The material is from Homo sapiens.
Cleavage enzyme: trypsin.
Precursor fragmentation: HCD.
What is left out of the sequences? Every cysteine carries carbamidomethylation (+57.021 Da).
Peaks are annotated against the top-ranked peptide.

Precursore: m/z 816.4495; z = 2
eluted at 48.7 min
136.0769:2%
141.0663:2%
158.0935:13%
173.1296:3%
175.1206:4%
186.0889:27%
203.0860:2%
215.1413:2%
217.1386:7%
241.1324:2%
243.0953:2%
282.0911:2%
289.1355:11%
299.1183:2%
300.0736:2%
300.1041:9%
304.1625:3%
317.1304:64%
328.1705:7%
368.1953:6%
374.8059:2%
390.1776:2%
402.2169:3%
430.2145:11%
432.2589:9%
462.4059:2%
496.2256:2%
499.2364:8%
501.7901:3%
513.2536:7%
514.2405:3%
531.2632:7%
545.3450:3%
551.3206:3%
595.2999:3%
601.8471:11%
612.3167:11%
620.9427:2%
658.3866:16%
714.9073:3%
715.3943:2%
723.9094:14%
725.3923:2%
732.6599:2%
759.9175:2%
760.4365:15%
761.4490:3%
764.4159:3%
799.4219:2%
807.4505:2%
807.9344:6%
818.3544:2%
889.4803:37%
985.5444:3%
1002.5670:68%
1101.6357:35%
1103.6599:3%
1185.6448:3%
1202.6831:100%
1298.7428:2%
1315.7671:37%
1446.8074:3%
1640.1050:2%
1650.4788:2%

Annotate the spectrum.
1202.6831,y10
1002.5670,y8
317.1304,b3
889.4803,y7
1315.7671,y11
1101.6357,y9
186.0889,b2
658.3866,y11++
760.4365,y6
723.9094,y12++
158.0935,a2
289.1355,a3
430.2145,b4
601.8471,y10++
612.3167,b6-H2O
300.1041,b3-NH3
432.2589,y3
513.2536,b5-H2O
531.2632,b5
807.9344,precursor-NH3++
175.1206,y1
1446.8074,y12
551.3206,y9++
304.1625,y2
714.9073,y12-H2O++
545.3450,y4
985.5444,y8-NH3
402.2169,a4
501.7901,y8++
514.2405,b5-NH3
807.4505,precursor-H2O++
1298.7428,y11-NH3
715.3943,y12-NH3++
215.1413,int IT
299.1183,b3-H2O
203.0860,int AM

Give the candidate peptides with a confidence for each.
NAMITVLENTIKER [0.99]

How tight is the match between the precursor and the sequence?
m/z calculated: 816.4429. Resulting error: +8.1 ppm.